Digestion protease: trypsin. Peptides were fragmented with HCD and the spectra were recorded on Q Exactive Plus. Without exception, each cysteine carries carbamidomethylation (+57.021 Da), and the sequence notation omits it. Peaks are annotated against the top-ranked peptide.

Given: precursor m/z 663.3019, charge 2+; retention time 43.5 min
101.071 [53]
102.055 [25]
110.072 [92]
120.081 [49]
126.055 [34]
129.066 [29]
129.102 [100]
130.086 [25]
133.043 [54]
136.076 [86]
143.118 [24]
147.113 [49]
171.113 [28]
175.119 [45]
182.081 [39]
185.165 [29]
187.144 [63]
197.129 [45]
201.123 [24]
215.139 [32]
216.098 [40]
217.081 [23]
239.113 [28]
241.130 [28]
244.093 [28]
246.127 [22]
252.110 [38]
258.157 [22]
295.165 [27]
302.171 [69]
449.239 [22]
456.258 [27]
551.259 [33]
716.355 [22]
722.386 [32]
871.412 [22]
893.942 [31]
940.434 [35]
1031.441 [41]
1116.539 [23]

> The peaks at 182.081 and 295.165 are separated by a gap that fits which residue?
Measured gap 113.084 versus residue mass 113.084: a match to leucine or isoleucine (L/I).

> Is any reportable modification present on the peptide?
No, none.

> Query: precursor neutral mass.
Subtract 1.00728 from the m/z and multiply the result by 2: 1324.589 Da.

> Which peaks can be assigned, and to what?
182.081 → y1
295.165 → y2
258.157 → b2
456.258 → b4
871.412 → b8
1031.441 → b9
241.130 → b2-NH3
133.043 → imm(C(cam))
136.076 → imm(Y)

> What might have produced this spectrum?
{"TRPTPCTGCLY": "99%"}

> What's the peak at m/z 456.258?
m/z 456.258 = b4; the first 4 residues (TRPT), charge 1+.

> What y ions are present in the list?
y1 and y2.

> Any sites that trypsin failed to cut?
None present.